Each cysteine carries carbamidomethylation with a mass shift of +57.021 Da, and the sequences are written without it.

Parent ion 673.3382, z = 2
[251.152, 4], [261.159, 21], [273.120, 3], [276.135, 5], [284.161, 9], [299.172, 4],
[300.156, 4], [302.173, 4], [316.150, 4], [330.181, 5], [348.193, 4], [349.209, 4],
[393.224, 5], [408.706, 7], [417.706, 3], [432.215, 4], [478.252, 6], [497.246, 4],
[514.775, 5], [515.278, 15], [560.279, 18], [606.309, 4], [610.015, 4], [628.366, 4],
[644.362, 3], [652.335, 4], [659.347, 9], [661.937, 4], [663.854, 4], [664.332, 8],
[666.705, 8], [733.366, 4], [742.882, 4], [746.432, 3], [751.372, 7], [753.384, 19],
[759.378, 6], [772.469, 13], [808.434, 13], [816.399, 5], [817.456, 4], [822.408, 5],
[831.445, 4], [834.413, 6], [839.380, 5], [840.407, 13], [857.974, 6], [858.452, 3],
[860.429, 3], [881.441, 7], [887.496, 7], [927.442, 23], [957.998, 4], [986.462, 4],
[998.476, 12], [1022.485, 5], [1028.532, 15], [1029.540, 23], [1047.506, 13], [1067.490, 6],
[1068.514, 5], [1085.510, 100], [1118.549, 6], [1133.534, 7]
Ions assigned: 349.209 -> y3 +TTK; 478.252 -> y4 +E; 606.309 -> y5 +Q; 753.384 -> y6 +F; 840.407 -> y7 +S; 927.442 -> y8 +S; 998.476 -> y9 +A; 1085.510 -> y10 +S; 261.159 -> b2 +FI; 348.193 -> b3 +S; 822.408 -> y7-H2O; 1067.490 -> y10-H2O; 330.181 -> b3-H2O; 664.332 -> parent-H2O^2; 276.135 -> internal FQ
Proposed peptide: FISASSFQETTK (prob. 0.99)
Mods: none
Calculated monoisotopic mass: 1344.6561 Da
Precursor mass error: +4.2 ppm
Matched intensity: 43%
Backbone bonds with an ion: 8 of 11
Residues whose order the peaks leave open: F1-I2, T10-K12

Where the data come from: Organism: Myxococcus xanthus. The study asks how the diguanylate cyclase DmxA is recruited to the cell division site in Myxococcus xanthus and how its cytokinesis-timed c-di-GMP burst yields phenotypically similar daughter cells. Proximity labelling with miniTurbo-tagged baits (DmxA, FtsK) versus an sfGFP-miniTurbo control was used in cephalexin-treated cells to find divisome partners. Conditions of this sample: material: cells; treatment: biotin 100 µM and cephalexin 35 µg/ml; time: 4 h; medium: 1% CTT liquid medium; extract: streptavidin enrichment of biotinylated proteins, on-bead tryptic digest. Digestion was done with trypsin. MS2 spectra: HCD, acquired on Orbitrap Exploris 480.